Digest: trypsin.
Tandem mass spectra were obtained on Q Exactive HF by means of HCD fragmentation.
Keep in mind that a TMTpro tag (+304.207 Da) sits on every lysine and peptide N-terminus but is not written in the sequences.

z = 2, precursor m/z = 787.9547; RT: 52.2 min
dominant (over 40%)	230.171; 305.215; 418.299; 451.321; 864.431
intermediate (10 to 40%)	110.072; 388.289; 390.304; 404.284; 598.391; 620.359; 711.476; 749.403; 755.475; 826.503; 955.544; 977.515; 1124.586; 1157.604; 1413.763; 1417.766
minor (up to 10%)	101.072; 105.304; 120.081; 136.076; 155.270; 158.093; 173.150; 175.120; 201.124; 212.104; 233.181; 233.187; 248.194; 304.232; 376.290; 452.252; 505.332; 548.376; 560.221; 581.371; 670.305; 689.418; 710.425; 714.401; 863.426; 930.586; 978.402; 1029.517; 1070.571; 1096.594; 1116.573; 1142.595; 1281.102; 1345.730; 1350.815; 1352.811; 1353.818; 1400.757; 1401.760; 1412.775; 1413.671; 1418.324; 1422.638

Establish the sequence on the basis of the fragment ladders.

Precursor neutral mass is 1573.895 Da (m/z 787.9547, charge state 2+).

From the C-terminus, the y series, with water plus one proton (19.018) as its origin:
y1 451.321: +432.303 = K(+304.21)
y2 598.391: +147.070 = F
y3 711.476: +113.085 = L/I
y4 826.503: +115.027 = D
y5 955.544: +129.041 = E
y6 1070.571: +115.027 = D
y7 1157.604: +87.033 = S
Last y -> MH+ (whole peptide): 417.30 = L/I with the terminal +304.21

b series, N-terminal residue first, counted from a proton (1.007):
b1 418.299: +417.292 = L/I with the terminal +304.21
b2 505.332: +87.033 = S
b3 620.359: +115.027 = D
b4 749.403: +129.044 = E
b5 864.431: +115.028 = D
b6 977.515: +113.084 = L/I
b7 1124.586: +147.071 = F
(MH+ - H2O) less the final b ion: 432.31 = K(+304.21)

The peptide comes out as LSDEDLFK, calculated mass 1573.885 Da. Note that the steps do not separate L from I.

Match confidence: firm
Matched peaks:
- 864.431: b5
- 451.321: y1
- 418.299: b1
- 305.215: tag ion
- 711.476: y3
- 977.515: b6
- 598.391: y2
- 620.359: b3
- 1124.586: b7
- 390.304: a1
- 749.403: b4
- 1157.604: y7
- 826.503: y4
- 955.544: y5
- 505.332: b2
- 1096.594: a7
- 1070.571: y6
- 120.081: imm. F